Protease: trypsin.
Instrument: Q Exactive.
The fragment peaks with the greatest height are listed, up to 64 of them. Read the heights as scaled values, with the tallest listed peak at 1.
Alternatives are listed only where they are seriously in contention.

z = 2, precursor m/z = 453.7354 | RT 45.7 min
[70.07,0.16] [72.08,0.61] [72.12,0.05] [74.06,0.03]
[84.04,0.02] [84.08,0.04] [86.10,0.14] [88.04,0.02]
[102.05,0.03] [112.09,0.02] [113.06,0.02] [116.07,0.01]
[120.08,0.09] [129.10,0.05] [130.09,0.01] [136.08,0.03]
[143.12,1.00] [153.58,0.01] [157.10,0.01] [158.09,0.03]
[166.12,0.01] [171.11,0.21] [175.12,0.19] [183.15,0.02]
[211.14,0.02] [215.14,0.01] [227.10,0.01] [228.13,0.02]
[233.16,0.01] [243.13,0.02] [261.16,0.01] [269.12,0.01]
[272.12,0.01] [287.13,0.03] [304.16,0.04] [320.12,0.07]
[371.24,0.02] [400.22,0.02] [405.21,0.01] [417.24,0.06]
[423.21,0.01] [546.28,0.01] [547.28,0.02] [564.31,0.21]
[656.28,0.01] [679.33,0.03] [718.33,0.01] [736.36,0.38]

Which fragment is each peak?
y1 (175.12) | y2 (304.16) | y3 (417.24) | y4 (564.31) | y5 (679.33) | y6 (736.36) | b2 (171.11) | b3 (228.13) | y1-NH3 (158.09) | y2-NH3 (287.13) | y3-NH3 (400.22) | y4-NH3 (547.28) | a2 (143.12) | internal VG-CO (129.10) | internal VG (157.10) | internal LE-CO (215.14) | internal FL-CO (233.16) | internal LE (243.13) | internal FL (261.16) | internal VGD (272.12) | internal GDF (320.12) | immonium V (72.08) | immonium E-H2O (84.04) | immonium L/I (86.10) | immonium D (88.04) | immonium E (102.05) | immonium R-NH3 (112.09) | immonium F (120.08)

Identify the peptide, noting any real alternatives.
AVGDFLER
Match probability: 99%

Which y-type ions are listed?
y1, y2, y3, y4, y5 and y6.

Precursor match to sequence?
The m/z should be 453.7376 in theory, so the error is -4.9 ppm.